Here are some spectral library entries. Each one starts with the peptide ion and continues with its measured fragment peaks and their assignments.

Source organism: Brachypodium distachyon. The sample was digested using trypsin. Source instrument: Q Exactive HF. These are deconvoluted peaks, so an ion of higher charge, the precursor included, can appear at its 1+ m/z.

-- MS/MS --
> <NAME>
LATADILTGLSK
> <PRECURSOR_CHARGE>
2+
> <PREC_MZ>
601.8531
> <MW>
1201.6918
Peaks
171.149 : 100
304.162 : 75
199.144 : 57
157.134 : 51 (a_2)
846.493 : 49 (y_8)
185.128 : 47 (b_2)
1018.580 : 44 (y_10)
867.421 : 44
1030.485 : 39
618.382 : 39 (y_6)
754.334 : 37
120.081 : 35
129.102 : 29 (y_1-H2O)
1379.624 : 29
110.072 : 29
199.180 : 28
175.119 : 28
505.298 : 27 (y_5)
1167.538 : 27
917.526 : 26 (y_9)
731.466 : 25 (y_7)
173.092 : 21
215.014 : 21
350.146 : 20
145.097 : 19
1089.611 : 18 (y_11)
404.249 : 17 (y_4)
513.210 : 17
147.113 : 16 (y_1)
234.145 : 15 (y_2)
626.293 : 14
288.118 : 14 (int(TAD))
185.165 : 14
213.160 : 13
136.076 : 13
286.177 : 12 (b_3)
268.166 : 10 (b_3-H2O)
607.268 : 10
254.149 : 9
639.358 : 9
301.129 : 9
130.087 : 9 (y_1-NH3)
155.118 : 9
213.086 : 8
195.077 : 8
159.113 : 8
282.145 : 8
717.417 : 8
312.231 : 8
227.176 : 7
201.087 : 7
300.156 : 7 (int(ADI))
155.082 : 7
226.119 : 6
788.430 : 6
536.307 : 6 (y_11-H2O²⁺)
444.151 : 6
187.108 : 6
203.122 : 6
159.092 : 6
339.203 : 6 (b_4-H2O)
485.214 : 5
311.210 : 5
681.306 : 5
Match probability: 99%

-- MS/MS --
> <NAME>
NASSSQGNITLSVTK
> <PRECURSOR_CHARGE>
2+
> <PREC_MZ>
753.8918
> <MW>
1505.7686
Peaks
129.102 : 100 (y_1-H2O)
262.151 : 99
186.087 : 77 (b_2)
744.367 : 75
175.119 : 45
490.303 : 45
158.093 : 44 (a_2)
932.538 : 44 (y_9)
228.134 : 34
195.088 : 34
248.160 : 28 (y_2)
704.354 : 26
638.334 : 25
1021.486 : 24
136.076 : 22
147.113 : 21 (y_1)
1263.586 : 21
278.125 : 21
434.261 : 21 (y_4)
890.455 : 20
676.347 : 19
1321.686 : 19 (y_13)
169.097 : 19
1122.546 : 19
577.280 : 17
216.098 : 17
110.072 : 17
173.092 : 17
1147.612 : 17 (y_11)
245.128 : 16 (a_3)
736.347 : 16
183.077 : 15
130.087 : 15 (y_1-NH3)
257.125 : 15
648.404 : 15 (y_6)
244.165 : 14
1180.532 : 14
1311.690 : 14
141.102 : 14
141.066 : 14
1261.688 : 13
1234.656 : 13 (y_12)
952.414 : 12
342.140 : 11 (b_4-H2O)
120.081 : 11
255.109 : 11 (b_3-H2O)
344.196 : 11
214.763 : 10
178.061 : 10
1029.505 : 10
212.103 : 10
201.087 : 10
273.121 : 10 (b_3)
815.388 : 10
183.148 : 10
775.420 : 10
900.452 : 10
167.093 : 10
186.124 : 10
169.060 : 9 (b_2-NH3)
242.186 : 9
832.412 : 9
1123.530 : 9
469.201 : 9
Match probability: 99%